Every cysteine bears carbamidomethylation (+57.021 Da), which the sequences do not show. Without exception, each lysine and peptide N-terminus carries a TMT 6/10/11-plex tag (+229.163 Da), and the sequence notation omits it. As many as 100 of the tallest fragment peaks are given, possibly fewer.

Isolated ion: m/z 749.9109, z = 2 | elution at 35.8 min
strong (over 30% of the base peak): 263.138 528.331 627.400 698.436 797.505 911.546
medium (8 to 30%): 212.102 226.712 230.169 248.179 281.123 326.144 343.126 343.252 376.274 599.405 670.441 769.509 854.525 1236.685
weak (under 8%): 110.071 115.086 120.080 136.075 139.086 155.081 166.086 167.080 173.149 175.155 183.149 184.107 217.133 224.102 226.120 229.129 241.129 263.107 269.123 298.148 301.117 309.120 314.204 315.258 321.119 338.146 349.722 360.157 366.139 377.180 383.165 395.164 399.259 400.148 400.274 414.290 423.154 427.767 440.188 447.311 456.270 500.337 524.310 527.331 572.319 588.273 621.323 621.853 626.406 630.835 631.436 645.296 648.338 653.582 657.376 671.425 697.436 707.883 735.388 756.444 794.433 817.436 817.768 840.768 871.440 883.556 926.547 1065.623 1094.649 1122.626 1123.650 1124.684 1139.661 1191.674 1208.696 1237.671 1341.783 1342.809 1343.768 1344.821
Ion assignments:
y1: 166.086
y2: 263.138
y3: 377.180
y6: 588.273
y7: 645.296
b1: 343.252
b2: 400.274
b3: 528.331
b4: 627.400
b5: 698.436
b6: 797.505
b7: 854.525
b8: 911.546
b10: 1065.623
b12: 1236.685
y3-NH3: 360.157
a1: 315.258
a3: 500.337
a4: 599.405
a5: 670.441
a6: 769.509
a8: 883.556
a12: 1208.696
int. GP: 155.081
int. NP-CO: 184.107
int. NP: 212.102
int. GNP: 269.123
int. PGGN: 326.144
immonium F: 120.080
intact tag: 230.169
b12 13C: 1237.671
Candidate peptides:
#1 IGQVAVGGPGGNPF (0.99)
PTMs: only the fixed ones
Formula: C65[13C]4H108N17[15N]O19
Precursor mass error: -4.7 ppm
Intensity explained: 71%
Cleavages seen: 12 of 13
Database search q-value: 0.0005
Measured neutral mass: 1497.807 Da
Termini: one end was not made by the enzyme

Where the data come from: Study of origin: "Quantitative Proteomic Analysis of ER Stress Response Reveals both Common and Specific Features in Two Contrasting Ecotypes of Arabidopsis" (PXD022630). Organism of origin: Arabidopsis thaliana. Recorded for this sample: material: whole seedlings. Enzyme: trypsin. Acquired on Q Exactive with HCD.